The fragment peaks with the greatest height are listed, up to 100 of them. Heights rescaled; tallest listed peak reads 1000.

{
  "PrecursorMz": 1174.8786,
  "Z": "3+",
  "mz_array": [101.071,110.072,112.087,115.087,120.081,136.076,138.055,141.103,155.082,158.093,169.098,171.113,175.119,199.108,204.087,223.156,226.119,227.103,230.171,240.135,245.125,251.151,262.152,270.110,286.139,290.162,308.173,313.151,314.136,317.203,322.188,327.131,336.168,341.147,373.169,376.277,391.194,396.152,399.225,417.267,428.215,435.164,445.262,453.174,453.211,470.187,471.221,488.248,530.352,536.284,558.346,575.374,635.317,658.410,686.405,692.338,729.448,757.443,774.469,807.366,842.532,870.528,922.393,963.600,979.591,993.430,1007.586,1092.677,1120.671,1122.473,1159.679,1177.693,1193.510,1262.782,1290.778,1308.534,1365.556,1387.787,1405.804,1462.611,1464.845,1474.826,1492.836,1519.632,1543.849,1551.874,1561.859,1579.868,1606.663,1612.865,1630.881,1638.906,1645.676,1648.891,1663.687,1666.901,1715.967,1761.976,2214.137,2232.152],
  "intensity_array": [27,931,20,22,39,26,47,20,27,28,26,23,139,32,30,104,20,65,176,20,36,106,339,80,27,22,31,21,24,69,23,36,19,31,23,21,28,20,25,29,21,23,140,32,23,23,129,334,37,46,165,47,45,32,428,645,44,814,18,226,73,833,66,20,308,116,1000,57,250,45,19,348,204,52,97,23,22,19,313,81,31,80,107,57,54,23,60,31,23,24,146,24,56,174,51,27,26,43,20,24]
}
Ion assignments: 175.119 is y1, 262.152 is y2, 391.194 is y3, 488.248 is y4, 635.317 is y5, 692.338 is y6, 807.366 is y7, 922.393 is y8, 993.430 is y9, 1122.473 is y10, 1193.510 is y11, 1308.534 is y12, 1365.556 is y13, 1462.611 is y14, 1519.632 is y15, 1606.663 is y16, 1663.687 is y17, 317.203 is b1, 445.262 is b2, 558.346 is b3, 686.405 is b4, 757.443 is b5, 870.528 is b6, 1007.586 is b7, 1120.671 is b8, 1177.693 is b9, 1290.778 is b10, 1405.804 is b11, 1492.836 is b12, 1579.868 is b13, 158.093 is y1-17, 245.125 is y2-17, 471.221 is y4-17, 1645.676 is y17-18, 1159.679 is b9-18, 1387.787 is b11-18, 1474.826 is b12-18, 1561.859 is b13-18, 1648.891 is b14-98, 1761.976 is b15-98, 2232.152 is b21-98, 417.267 is a2, 530.352 is a3, 658.410 is a4, 729.448 is a5, 842.532 is a6, 979.591 is a7, 1092.677 is a8, 1262.782 is a10, 1464.845 is a12, 1551.874 is a13, 155.082 is int(GP), 171.113 is int(IG), 199.108 is int(PE-28), 223.156 is int(LH-28), 227.103 is int(PE), 251.151 is int(LH), 270.110 is int(PGD), 286.139 is int(GLD), 308.173 is int(HIG), 314.136 is int(PES), 322.188 is int(ALH), 327.131 is int(GPGD), 341.147 is int(PGDA), 399.225 is int(IGLD), 470.187 is int(PGDAE), 101.071 is imm Q, 110.072 is imm H, 112.087 is imm R-17, 120.081 is imm F, 230.171 is whole tag
Top hit: (tmt)-SQLQALHIGLDSSS(ph)IGSGPGDAEADDGFPESR
Confidence: fair, 80%
Other contenders: (tmt)-SQLQALHIGLDSS(ph)SIGSGPGDAEADDGFPESR [speculative, 10%]; (tmt)-SQLQALHIGLDSSSIGS(ph)GPGDAEADDGFPESR [speculative, 5%]
The doubt is over which residue is modified.
Taxon: Homo sapiens
Precursor neutral mass: 3521.614 Da

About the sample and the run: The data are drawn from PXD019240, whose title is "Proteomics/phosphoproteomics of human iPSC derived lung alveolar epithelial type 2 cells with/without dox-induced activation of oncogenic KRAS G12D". The sample was obtained from Homo sapiens. Recorded for this sample: strain: iPSC line with NKX2-1 GFP and SFTPC tdTomato reporters; material: iPSC-derived alveolar epithelial type 2 cells; genotype: doxycycline-inducible KRAS G12D in AAVS1; extract: phosphopeptide enrichment; tmt mix: doxycycline vs vehicle. Digestion of the proteins employed trypsin. Instrument used: Q Exactive HF-X. Fragment peaks have been charge-reduced to 1+ wherever their charge could be determined.